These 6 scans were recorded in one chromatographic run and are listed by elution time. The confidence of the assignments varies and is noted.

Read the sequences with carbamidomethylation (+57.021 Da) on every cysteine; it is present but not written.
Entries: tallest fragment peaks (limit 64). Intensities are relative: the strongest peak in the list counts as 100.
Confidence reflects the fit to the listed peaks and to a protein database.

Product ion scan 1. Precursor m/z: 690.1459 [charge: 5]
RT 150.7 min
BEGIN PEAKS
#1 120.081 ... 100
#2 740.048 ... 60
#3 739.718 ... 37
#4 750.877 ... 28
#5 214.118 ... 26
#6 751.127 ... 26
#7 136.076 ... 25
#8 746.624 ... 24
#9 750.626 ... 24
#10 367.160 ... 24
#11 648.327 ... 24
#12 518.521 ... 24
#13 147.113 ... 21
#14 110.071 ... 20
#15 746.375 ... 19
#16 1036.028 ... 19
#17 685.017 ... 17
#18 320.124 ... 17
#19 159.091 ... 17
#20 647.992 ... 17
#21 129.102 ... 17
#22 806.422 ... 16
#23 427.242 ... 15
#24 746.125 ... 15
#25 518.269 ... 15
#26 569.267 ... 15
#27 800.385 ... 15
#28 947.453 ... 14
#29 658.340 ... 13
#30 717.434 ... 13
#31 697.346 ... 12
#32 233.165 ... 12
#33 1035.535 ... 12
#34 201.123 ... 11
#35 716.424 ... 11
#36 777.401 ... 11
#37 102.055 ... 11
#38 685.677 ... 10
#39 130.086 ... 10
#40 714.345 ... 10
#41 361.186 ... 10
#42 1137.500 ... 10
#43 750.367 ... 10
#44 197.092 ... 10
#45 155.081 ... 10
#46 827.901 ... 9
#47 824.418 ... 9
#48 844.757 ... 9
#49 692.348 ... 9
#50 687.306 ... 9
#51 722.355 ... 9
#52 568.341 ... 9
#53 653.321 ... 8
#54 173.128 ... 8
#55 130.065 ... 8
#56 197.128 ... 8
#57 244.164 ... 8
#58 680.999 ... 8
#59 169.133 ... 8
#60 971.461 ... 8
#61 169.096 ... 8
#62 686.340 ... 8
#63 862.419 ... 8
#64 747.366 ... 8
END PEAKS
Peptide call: VNFSPPGDTNSLFPGTWYLERVDEQHRRK isolated at M+1 - uncertain or VNFSPPGDTN(+0.98)SLFPGTWYLERVDEQHRRK - outside chance
Labelled peaks (first sequence): 147.113 = y1; 427.242 = y6^2; 658.340 = y15^3; 1035.535 = y16^2; 739.718 = y17^3; 777.401 = y18^3; 806.422 = y19^3; 214.118 = b2; 361.186 = b3; 129.102 = y1-H2O; 130.086 = y1-NH3; 197.092 = b2-NH3; 686.340 = prec-H2O^5; 367.160 = int(PPGD); 102.055 = imm(E); 110.071 = imm(H); 120.081 = imm(F); 136.076 = imm(Y); 159.091 = imm(W); 740.048 = y17^3 iso1; 1036.028 = y16^2 iso1

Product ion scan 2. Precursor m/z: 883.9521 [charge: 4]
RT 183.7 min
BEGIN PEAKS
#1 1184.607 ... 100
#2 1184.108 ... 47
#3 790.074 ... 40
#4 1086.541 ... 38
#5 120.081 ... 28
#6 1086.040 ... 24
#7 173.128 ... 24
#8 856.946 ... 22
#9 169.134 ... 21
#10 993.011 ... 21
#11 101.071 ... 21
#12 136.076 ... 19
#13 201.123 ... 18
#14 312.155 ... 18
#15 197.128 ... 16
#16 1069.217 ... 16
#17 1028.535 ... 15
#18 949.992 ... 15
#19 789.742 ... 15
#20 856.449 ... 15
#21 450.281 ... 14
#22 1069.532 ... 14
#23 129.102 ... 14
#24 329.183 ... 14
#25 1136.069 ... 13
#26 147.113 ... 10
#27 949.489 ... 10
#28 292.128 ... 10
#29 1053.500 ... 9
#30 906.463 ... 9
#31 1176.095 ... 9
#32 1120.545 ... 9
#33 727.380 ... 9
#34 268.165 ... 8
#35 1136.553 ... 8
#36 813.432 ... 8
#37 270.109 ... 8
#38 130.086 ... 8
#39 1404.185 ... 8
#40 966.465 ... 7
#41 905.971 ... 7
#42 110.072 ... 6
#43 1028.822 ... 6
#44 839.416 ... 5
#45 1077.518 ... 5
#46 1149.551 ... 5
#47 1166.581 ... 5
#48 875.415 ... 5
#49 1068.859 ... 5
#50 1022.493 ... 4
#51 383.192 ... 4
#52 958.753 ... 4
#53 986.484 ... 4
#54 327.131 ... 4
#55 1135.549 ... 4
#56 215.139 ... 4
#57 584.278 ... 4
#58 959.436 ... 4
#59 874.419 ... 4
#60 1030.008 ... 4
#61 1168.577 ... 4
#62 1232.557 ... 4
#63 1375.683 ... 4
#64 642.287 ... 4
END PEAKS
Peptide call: TVQPVAMGPDGLPVDASSVSNNYIQTLGRDFRK - probable
Labelled peaks: 147.113 = y1; 450.281 = y3; 856.449 = y14^2; 905.971 = y15^2; 949.489 = y16^2; 993.011 = y17^2; 1028.535 = y18^2; 1086.040 = y19^2; 1184.108 = y21^2; 789.742 = y21^3; 1068.859 = y30^3; 201.123 = b2; 329.183 = b3; 727.380 = b7; 1053.500 = b11; 1166.581 = b12; 129.102 = y1-H2O; 130.086 = y1-NH3; 1077.518 = y19-NH3^2; 312.155 = b3-NH3; 1149.551 = b12-NH3; 173.128 = a2; 169.134 = int(PV-CO); 197.128 = int(PV); 215.139 = int(TL); 268.165 = int(PVA); 270.109 = int(GPD); 327.131 = int(GPDG); 383.192 = int(PDGL); 101.071 = imm(Q); 120.081 = imm(F); 136.076 = imm(Y); 790.074 = y21^3 iso1; 856.946 = y14^2 iso1; 949.992 = y16^2 iso1; 1086.541 = y19^2 iso1; 1184.607 = y21^2 iso1

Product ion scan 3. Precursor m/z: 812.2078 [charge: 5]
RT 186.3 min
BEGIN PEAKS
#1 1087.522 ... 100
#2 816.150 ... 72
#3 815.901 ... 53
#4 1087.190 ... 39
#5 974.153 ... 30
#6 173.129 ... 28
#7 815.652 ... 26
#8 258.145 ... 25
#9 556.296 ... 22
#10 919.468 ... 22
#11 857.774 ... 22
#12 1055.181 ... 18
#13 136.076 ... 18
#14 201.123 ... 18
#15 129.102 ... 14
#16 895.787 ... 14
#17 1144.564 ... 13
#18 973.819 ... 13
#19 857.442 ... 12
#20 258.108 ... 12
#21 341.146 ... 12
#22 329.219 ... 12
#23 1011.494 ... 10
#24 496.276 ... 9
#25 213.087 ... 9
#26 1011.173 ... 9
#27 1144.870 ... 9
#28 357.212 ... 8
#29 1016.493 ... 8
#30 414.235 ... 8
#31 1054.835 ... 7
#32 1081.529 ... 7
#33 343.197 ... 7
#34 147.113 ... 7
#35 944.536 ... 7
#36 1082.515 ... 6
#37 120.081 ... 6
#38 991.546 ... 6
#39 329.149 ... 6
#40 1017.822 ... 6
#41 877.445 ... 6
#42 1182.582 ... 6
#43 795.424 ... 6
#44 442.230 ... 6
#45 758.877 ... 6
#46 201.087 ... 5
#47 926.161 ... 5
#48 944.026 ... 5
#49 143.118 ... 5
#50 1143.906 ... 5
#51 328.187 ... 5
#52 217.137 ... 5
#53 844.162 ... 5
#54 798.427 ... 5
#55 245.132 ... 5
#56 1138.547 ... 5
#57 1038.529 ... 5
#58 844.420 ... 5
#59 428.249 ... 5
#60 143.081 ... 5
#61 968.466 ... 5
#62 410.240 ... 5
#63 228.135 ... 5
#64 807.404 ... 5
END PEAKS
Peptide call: SLGVAAEGLPDQYADGEAARVWQLYIGDTRSRTAEYK - probable
Labelled peaks: 147.113 = y1; 556.296 = y9^2; 795.424 = y20^3; 857.442 = y22^3; 895.787 = y23^3; 919.468 = y24^3; 973.819 = y25^3; 1016.493 = y26^3; 1054.835 = y27^3; 1087.190 = y28^3; 1143.906 = y30^3; 201.123 = b2; 258.145 = b3; 357.212 = b4; 428.249 = b5; 798.427 = b9; 129.102 = y1-H2O; 410.240 = b5-H2O; 173.129 = a2; 329.219 = a4; 228.135 = int(GVA); 258.108 = int(AEG); 341.146 = int(PDQ); 136.076 = imm(Y); 857.774 = y22^3 iso1; 974.153 = y25^3 iso1; 1087.522 = y28^3 iso1

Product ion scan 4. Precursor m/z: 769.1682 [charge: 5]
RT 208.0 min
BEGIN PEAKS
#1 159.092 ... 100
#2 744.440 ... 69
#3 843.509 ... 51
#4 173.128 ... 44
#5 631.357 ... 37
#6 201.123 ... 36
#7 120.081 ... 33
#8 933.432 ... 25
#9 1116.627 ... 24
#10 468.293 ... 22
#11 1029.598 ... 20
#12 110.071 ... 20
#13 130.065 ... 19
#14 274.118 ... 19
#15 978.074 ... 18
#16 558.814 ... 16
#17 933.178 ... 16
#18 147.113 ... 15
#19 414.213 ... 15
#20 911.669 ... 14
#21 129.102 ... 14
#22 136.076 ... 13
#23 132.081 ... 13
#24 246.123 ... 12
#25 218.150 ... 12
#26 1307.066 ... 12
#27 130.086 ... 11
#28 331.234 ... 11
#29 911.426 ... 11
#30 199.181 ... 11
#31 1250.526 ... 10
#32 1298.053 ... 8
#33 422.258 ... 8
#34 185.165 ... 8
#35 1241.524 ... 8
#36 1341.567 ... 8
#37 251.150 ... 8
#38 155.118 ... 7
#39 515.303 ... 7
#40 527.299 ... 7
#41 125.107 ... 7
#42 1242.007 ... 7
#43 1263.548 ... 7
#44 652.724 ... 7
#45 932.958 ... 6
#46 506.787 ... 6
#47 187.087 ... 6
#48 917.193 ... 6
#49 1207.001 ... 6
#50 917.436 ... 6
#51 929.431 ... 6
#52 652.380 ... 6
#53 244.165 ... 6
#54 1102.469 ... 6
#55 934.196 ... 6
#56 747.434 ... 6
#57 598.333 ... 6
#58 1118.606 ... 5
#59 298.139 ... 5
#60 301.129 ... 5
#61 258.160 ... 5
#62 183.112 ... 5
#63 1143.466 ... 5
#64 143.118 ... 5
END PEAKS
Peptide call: LSDEDIRAEADTFM(+15.99)FEGHDTTASGLSWVLYHLAK - probable
Labelled peaks: 147.113 = y1; 218.150 = y2; 331.234 = y3; 468.293 = y4; 631.357 = y5; 744.440 = y6; 843.509 = y7; 422.258 = y7^2; 515.303 = y8^2; 1116.627 = y9; 558.814 = y9^2; 201.123 = b2; 1307.066 = b24^2; 129.102 = y1-H2O; 130.086 = y1-NH3; 506.787 = y8-NH3^2; 183.112 = b2-H2O; 298.139 = b3-H2O; 1298.053 = b24-H2O^2; 173.128 = a2; 246.123 = int(SW-CO); 251.150 = int(HL); 274.118 = int(SW); 301.129 = int(YH); 414.213 = int(LYH); 527.299 = int(LYHL); 110.071 = imm(H); 120.081 = imm(F); 136.076 = imm(Y); 159.092 = imm(W)

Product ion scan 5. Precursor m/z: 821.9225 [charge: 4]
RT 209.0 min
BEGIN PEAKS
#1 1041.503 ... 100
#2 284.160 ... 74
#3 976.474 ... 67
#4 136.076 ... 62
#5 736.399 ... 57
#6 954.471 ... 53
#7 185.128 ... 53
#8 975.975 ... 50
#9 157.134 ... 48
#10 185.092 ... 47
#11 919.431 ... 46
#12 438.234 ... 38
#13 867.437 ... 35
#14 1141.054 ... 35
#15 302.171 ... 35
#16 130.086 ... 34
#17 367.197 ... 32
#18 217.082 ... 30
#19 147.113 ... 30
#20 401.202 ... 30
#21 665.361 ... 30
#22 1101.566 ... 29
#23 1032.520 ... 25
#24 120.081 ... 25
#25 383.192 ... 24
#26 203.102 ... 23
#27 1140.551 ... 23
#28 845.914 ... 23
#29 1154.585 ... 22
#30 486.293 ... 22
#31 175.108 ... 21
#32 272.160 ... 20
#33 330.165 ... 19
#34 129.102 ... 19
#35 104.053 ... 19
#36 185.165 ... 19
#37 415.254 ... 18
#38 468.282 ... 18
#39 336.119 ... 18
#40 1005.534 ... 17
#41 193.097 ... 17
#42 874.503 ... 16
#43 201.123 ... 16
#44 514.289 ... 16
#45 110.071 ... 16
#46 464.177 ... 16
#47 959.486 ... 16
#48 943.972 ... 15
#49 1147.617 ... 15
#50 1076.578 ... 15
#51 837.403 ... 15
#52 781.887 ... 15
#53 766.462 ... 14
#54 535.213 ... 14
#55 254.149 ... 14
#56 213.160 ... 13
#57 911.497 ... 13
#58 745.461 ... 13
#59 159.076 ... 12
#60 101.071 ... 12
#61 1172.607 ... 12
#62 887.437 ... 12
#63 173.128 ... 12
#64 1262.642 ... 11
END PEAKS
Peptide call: TTVLAMDQVPRVTIAQGYDALSSMANIAGYK - probable
Labelled peaks: 147.113 = y1; 367.197 = y3; 438.234 = y4; 665.361 = y6; 736.399 = y7; 867.437 = y8; 954.471 = y9; 1041.503 = y10; 1154.585 = y11; 203.102 = b2; 302.171 = b3; 415.254 = b4; 486.293 = b5; 959.486 = b9; 129.102 = y1-H2O; 130.086 = y1-NH3; 185.092 = b2-H2O; 284.160 = b3-H2O; 468.282 = b5-H2O; 175.108 = a2; 157.134 = int(LA-CO); 173.128 = int(TV-CO); 185.128 = int(LA); 185.165 = int(VL-CO); 201.123 = int(TV); 213.160 = int(VL); 254.149 = int(ALS-H2O); 272.160 = int(ALS); 336.119 = int(GYD); 464.177 = int(QGYD); 101.071 = imm(Q); 104.053 = imm(M); 136.076 = imm(Y)

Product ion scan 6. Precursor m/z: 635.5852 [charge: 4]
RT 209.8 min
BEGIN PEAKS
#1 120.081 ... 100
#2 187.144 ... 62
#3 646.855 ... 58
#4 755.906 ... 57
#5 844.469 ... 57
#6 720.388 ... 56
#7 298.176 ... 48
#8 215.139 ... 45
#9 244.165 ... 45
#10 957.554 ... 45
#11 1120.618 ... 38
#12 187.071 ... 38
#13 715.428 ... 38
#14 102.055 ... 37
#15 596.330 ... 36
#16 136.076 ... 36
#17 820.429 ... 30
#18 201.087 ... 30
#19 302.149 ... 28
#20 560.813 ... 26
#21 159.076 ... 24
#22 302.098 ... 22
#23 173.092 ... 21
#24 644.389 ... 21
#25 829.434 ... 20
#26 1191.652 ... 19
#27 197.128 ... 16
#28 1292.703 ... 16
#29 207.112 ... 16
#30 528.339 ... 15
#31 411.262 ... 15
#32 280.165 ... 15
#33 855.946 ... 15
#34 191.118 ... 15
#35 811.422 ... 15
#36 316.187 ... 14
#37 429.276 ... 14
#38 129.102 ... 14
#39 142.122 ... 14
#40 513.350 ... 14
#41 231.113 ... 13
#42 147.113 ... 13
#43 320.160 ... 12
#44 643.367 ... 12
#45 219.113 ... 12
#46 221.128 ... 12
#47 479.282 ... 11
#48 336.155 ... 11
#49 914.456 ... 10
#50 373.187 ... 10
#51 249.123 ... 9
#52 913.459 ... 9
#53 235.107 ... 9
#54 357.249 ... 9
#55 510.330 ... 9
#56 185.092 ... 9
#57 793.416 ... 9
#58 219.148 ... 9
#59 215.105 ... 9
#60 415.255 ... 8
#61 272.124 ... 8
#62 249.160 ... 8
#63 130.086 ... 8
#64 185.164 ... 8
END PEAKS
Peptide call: LTTLVDADAEAFTAYLEAMRLPK - secure
Labelled peaks: 147.113 = y1; 244.165 = y2; 357.249 = y3; 513.350 = y4; 644.389 = y5; 715.428 = y6; 844.469 = y7; 957.554 = y8; 479.282 = y8^2; 1120.618 = y9; 560.813 = y9^2; 1191.652 = y10; 596.330 = y10^2; 1292.703 = y11; 646.855 = y11^2; 720.388 = y12^2; 755.906 = y13^2; 820.429 = y14^2; 855.946 = y15^2; 913.459 = y16^2; 215.139 = b2; 316.187 = b3; 528.339 = b5; 643.367 = b6; 829.434 = b8; 129.102 = y1-H2O; 130.086 = y1-NH3; 197.128 = b2-H2O; 298.176 = b3-H2O; 411.262 = b4-H2O; 510.330 = b5-H2O; 811.422 = b8-H2O; 187.144 = a2; 159.076 = int(DA-CO); 173.092 = int(TA); 187.071 = int(DA); 191.118 = int(AF-CO); 201.087 = int(AE); 207.112 = int(AY-CO); 215.105 = int(VD); 219.113 = int(AF); 221.128 = int(FT-CO); 231.113 = int(FT-H2O); 235.107 = int(AY); 249.123 = int(FT); 272.124 = int(AEA); 302.098 = int(DAD); 302.149 = int(AFT-H2O); 320.160 = int(AFT); 336.155 = int(TAY); 415.255 = int(TTLV); 102.055 = imm(E); 120.081 = imm(F); 136.076 = imm(Y)

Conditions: The sample was prepared from Homo sapiens. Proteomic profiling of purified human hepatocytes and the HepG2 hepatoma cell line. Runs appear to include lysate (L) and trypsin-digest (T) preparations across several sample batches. The sample: method: Q Exactive, LC-MS/MS. The sample was digested using trypsin. Dissociation method: HCD.